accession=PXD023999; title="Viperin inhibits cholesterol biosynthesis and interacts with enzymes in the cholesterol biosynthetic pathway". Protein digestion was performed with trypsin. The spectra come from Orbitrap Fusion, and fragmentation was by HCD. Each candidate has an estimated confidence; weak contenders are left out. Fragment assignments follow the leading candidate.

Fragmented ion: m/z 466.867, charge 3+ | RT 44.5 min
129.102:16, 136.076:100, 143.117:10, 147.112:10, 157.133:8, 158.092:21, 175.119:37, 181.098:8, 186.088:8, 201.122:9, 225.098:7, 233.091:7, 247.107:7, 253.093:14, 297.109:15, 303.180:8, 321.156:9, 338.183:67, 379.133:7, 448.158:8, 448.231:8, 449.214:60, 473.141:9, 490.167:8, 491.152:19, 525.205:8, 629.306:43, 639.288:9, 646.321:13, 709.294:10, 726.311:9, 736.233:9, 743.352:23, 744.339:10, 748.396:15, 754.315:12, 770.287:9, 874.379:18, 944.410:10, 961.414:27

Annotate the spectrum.
175.119 y1, 338.183 y2, 629.306 y4, 743.352 y5, 874.379 y6, 961.414 y7, 186.088 b2, 525.205 b5, 770.287 b7, 321.156 y2-NH3, 448.231 y3-H2O, 449.214 y3-NH3, 726.311 y5-NH3, 944.410 y7-NH3, 158.092 a2, 225.098 HS internal, 253.093 DH internal, 136.076 Y immonium

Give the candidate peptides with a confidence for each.
NADHSMNYQYR - 99%

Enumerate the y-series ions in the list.
y1, y2, y4, y5, y6 and y7.

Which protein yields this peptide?
Interleukin enhancer-binding factor 3 (ILF3, Q12906), residues 884 to 894.